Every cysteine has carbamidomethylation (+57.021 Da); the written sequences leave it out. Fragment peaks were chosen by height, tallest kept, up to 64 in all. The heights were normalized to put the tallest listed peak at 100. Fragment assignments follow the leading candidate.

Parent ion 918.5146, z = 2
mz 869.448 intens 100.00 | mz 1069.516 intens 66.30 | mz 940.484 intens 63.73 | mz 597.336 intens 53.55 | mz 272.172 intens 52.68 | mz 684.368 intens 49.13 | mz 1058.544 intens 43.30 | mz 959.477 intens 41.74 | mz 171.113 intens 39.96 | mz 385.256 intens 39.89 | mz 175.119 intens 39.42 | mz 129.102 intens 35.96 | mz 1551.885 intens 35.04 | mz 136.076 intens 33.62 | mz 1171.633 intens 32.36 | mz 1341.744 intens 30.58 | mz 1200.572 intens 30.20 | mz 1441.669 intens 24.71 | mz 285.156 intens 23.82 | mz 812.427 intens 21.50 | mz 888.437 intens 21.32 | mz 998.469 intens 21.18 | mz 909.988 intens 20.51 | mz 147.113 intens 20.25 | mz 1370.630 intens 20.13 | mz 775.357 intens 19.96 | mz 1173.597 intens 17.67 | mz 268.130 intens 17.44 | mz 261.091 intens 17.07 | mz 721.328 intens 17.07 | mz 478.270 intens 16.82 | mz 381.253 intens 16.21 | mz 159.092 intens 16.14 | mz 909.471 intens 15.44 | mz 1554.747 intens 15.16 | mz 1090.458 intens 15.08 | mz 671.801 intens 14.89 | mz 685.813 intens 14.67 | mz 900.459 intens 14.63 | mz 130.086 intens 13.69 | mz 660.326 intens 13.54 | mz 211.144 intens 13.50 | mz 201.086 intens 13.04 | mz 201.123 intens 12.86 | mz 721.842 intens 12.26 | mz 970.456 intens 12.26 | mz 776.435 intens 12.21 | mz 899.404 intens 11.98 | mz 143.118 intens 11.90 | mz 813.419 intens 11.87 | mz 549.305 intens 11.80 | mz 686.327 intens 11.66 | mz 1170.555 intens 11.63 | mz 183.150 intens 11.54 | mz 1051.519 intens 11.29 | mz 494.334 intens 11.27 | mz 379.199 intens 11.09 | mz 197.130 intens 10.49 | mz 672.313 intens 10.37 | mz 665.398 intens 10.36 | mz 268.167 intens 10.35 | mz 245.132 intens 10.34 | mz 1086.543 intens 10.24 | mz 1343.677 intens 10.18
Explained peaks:
129.10  y1-H2O
130.09  y1-NH3
143.12  a1
147.11  y1
171.11  b1
201.12  y2-NH3
268.13  b2-NH3
268.17  internal PLG
285.16  b2
478.27  b4-NH3
494.33  internal PLGLI
660.33  y6
665.40  b6
775.36  y7
776.44  y15^2+
888.44  y8
959.48  y9
1058.54  y10
1171.63  y11
1341.74  y13
1551.89  y15
Potential peptides:
* (ac)-KNPLGLIVALDENQAAK: 0.85
* something else: 0.15
Molecular formula: C81H138N22O26
Mass error: -0.3 ppm
Intensity explained: 32%
Bonds covered: 10 of 16
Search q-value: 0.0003
From protein: Sucrase-isomaltase, intestinal (Sis, F8VQM5)
Species: Mus musculus
Order not fixed by the main ion series: P3-L4, G5-L6, E12-A16

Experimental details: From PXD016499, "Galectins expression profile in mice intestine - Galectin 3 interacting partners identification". The sample comes from Mus musculus. The sample: strain: C57BL/6; material: jejunum enterocytes. The protein sample was treated with trypsin for digestion. Fragmentation type: HCD.